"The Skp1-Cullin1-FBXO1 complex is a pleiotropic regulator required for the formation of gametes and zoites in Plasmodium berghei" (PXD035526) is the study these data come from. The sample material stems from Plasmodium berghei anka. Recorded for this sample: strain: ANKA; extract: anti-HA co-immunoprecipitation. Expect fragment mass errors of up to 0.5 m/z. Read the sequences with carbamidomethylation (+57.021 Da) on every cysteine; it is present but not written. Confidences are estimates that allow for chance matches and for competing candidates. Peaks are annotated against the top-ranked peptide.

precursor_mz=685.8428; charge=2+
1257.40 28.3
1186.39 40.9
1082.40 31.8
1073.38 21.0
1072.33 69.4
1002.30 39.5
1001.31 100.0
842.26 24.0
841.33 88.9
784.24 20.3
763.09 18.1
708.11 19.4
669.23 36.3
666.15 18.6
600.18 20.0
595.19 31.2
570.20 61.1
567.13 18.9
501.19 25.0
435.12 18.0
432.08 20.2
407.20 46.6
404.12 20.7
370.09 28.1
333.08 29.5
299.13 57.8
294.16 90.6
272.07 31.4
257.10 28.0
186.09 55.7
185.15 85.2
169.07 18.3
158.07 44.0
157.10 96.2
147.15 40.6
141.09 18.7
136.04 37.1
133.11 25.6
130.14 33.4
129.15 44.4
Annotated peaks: 136.04 -> immonium Y, 147.15 -> y1, 157.10 -> a2, 185.15 -> b2, 294.16 -> y2, 299.13 -> b3, 370.09 -> b4, 407.20 -> y3, 501.19 -> y8++, 570.20 -> y4, 669.23 -> y5, 784.24 -> y6 or b8-NH3, 841.33 -> y7, 842.26 -> y7 isotope, 1001.31 -> y8, 1002.30 -> y8 isotope, 1072.33 -> y9, 1073.38 -> y9 isotope, 1186.39 -> y10, 1257.40 -> y11
Sequences that fit:
* IANACGDVYIFK, 99%
PTMs: only the fixed ones; Theoretical neutral mass: 1369.6700 Da; Matched intensity: 66%; Backbone bonds with an ion: 10 of 11